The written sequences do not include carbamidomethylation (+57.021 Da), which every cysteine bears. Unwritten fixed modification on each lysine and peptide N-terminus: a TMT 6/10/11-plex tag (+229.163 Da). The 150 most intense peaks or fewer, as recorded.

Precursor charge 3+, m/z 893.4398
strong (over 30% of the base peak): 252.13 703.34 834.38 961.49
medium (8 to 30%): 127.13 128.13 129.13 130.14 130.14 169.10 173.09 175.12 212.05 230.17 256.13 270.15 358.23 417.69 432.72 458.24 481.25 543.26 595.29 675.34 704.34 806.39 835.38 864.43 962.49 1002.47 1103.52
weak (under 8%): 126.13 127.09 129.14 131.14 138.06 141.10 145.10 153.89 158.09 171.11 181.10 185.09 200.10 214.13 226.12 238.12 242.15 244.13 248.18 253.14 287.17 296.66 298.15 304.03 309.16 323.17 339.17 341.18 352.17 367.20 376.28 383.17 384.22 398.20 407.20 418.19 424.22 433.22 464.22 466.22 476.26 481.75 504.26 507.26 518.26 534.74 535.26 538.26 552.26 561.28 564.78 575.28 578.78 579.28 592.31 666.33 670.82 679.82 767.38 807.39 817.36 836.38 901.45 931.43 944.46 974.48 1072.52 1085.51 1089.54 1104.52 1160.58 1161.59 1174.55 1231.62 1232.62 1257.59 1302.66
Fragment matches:
y1 175.12
y4 458.24
y5 595.29
y5^2 298.15
y6 666.33
y7 767.38
y8 864.43
y8^2 432.72
y9 961.49
y9^2 481.25
y10 1089.54
y11 1160.58
y12 1231.62
y13 1302.66
b1 358.23
b2 518.26
b3 575.28
b4 703.34
b5 834.38
b6 931.43
b7 1002.47
b8 1103.52
b9 1174.55
y1-NH3 158.09
y9-NH3 944.46
y10-NH3 1072.52
b5-NH3 817.36
b8-H2O 1085.51
b10-H2O 1257.59
a4 675.34
a5 806.39
a7 974.48
internal-PA-CO 141.10
internal-AT-CO 145.10
internal-PA 169.10
internal-AT 173.09
internal-AQ 200.10
internal-QP 226.12
internal-ATA 244.13
internal-PAT-H2O 252.13
internal-PAT 270.15
internal-QPP 323.17
internal-PATA 341.18
internal-PPTA 367.20
internal-PTAH 407.20
internal-QPPT 424.22
internal-PTAHG 464.22
internal-PPTAH 504.26
internal-PPTAHG 561.28
intact tag 230.17
reporter 126.13
reporter 127.13
reporter 128.13
reporter 129.13
reporter 129.14
reporter 130.14
reporter 130.14
reporter 131.14
internal-PAT-H2O+i 253.14
y8^2+i 433.22
y9^2+i 481.75
b4+i 704.34
a5+i 807.39
b5+i 835.38
y9+i 962.49
b8+i 1104.52
y11+i 1161.59
y12+i 1232.62
Best candidate: QCGQMPATATTAAAQPPTAHGPER
Confidence in the match: 0.99
Modifications: only the fixed ones | Molecular formula: C108[13C]4H181N34[15N]O37S2 | Calculated monoisotopic mass: 2677.2904 Da | Precursor mass error: +2.7 ppm | Explained intensity: 81% | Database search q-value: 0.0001 | Protein: BAG family molecular chaperone regulator 3 (Bag3, Q9JLV1) | Residues: 153-176 | Protein's organism: Mus musculus | Neutral mass: 2677.298 Da

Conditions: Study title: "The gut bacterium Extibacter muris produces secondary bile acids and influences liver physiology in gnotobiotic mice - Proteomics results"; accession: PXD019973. Sample source (organism): Mus musculus. Experimental condition: material: liver. The digest was prepared with trypsin. The mass spectrometer was Q Exactive HF.